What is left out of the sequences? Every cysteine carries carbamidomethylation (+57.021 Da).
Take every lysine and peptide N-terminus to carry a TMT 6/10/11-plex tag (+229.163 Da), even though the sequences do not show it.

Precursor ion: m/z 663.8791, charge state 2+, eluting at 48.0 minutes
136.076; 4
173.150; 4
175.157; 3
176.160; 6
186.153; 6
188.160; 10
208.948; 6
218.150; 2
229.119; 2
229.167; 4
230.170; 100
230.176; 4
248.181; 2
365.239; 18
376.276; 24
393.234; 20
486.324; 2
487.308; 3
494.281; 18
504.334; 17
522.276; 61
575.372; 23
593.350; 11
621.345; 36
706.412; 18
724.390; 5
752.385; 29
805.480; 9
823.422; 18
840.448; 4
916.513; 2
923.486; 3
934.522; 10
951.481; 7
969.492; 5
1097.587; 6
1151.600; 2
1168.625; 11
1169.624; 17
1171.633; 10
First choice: YEVMAQK (0.99)
Modified residues: only the fixed ones | Monoisotopic mass: 1325.7419 Da | Intensity explained: 81% | Organism: Homo sapiens
Fragment annotation:
230.170,cleaved tag
522.276,b2
621.345,b3
752.385,b4
376.276,y1
575.372,y3
393.234,b1
706.412,y4
494.281,a2
823.422,b5
365.239,a1
504.334,y2
593.350,a3
934.522,y6
805.480,y5
951.481,b6
724.390,a4
136.076,imm. Y
487.308,y2-NH3
923.486,a6
486.324,y2-H2O
916.513,y6-H2O
229.119,int. EV

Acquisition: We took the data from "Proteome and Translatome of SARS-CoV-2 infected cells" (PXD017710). Source organism: Homo sapiens. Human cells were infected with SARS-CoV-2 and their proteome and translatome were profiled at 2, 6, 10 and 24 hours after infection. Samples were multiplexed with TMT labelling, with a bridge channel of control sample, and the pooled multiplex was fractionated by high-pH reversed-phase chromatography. Methanol/chloroform precipitation, urea lysis, LysC/trypsin digestion, C18 SepPak desalting, TMT labelling, pooling, high-pH reversed-phase fractionation (8 fractions); Q Exactive HF. Conditions of this sample: run type: fraction series; material: cells; fraction: 4. The digest was prepared with trypsin. Run on Q Exactive HF, fragmented with HCD.